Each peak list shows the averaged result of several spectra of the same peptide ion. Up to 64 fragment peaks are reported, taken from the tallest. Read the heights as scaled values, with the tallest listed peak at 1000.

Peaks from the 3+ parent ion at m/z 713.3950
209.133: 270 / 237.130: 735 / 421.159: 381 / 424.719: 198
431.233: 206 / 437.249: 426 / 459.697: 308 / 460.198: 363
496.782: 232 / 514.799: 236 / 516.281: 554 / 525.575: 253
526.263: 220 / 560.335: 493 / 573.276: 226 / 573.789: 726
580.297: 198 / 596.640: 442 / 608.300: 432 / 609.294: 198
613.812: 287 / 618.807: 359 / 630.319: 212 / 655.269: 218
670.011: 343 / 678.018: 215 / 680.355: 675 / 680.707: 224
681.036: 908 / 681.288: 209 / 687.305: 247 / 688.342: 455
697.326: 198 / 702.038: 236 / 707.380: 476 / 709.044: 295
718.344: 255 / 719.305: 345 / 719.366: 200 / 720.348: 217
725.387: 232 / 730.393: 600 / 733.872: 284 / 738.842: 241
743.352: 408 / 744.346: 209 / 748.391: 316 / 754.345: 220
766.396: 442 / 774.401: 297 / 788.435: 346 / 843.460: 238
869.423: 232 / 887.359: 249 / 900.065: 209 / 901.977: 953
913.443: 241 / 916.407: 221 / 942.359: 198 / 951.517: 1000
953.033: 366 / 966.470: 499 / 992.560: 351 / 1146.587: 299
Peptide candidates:
- VHVTLESLLN[Deamidated]DKDIQATIK (0.99)
Mods: deamidation on N10; Calculated mass: 2137.1630 Da; Bond coverage: 10 of 18; Residues whose order the peaks leave open: L5-E6, D11-K12, D13-I14, Q15-K19
What each peak is:
560.335 y5
788.435 y7
516.281 y9++
1146.587 y10
573.789 y10++
730.393 y13++
901.977 y16++
951.517 y17++
680.355 y18+++
237.130 b2
437.249 b4
766.396 b7
992.560 b9
496.782 b9++
748.391 b7-H2O
431.233 b8-H2O++
209.133 a2
707.380 precursor-H2O+++

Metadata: Sample: Zea mays. How were the ions fragmented? By CID.